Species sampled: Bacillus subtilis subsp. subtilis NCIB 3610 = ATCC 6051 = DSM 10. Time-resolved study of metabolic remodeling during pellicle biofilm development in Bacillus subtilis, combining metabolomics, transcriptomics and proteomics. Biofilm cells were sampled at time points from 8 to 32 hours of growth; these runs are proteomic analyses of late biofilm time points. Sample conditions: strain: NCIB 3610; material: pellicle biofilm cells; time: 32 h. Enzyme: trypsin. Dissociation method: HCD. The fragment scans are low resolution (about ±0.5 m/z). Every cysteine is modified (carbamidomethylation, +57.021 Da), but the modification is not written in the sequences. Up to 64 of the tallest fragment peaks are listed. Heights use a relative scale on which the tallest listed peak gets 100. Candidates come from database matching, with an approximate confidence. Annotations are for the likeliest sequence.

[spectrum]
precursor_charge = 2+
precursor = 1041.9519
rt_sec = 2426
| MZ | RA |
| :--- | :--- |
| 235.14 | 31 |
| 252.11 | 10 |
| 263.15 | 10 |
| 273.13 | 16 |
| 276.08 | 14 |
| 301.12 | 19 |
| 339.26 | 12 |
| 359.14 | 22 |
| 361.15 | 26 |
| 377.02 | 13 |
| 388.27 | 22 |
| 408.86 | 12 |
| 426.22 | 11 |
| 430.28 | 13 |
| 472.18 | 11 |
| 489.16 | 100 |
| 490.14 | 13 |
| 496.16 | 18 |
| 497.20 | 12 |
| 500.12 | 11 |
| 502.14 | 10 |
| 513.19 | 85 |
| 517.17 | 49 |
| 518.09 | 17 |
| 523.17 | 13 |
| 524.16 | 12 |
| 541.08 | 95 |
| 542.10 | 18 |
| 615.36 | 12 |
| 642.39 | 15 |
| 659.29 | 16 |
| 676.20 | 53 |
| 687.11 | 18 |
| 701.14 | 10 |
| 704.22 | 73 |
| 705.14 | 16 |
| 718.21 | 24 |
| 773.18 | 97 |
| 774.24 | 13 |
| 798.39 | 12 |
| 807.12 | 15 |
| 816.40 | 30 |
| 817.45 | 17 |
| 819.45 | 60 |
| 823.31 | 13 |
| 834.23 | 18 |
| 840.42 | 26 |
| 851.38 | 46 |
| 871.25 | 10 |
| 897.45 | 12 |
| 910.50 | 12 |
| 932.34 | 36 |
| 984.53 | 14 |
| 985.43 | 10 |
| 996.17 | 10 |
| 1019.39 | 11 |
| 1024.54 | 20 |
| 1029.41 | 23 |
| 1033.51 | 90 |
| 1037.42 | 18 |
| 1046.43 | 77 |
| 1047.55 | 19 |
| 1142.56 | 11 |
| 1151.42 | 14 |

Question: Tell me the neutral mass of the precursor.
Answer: The m/z less the proton mass (1.00728), all multiplied by 2, is 2081.889 Da.

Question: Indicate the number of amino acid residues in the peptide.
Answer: Number of residues: 17.

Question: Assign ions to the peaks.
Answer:
mz,ion
361.15,y(3)
472.18,y(4)-NH3
489.16,y(4)
490.14,y(4) 13C
513.19,a(5)
523.17,b(5)-H2O
541.08,b(5)
542.10,b(5) 13C
676.20,a(6)
687.11,b(6)-NH3
701.14,y(6)-NH3
704.22,b(6)
705.14,b(6) 13C
718.21,y(6)
819.45,y(7)
823.31,a(7)
834.23,b(7)-NH3
840.42,y(13)++
851.38,b(7)
897.45,y(14)++
932.34,y(8)
984.53,y(16)++
1019.39,b(8)-H2O
1029.41,y(9)-NH3
1037.42,b(8)
1046.43,y(9)
1047.55,y(9) 13C
1151.42,b(9)

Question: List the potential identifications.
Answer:
1. DSSNHYFWNITNDQGER	99%

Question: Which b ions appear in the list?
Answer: b5, b6, b7, b8 and b9.

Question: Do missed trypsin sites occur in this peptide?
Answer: Missed sites: 0.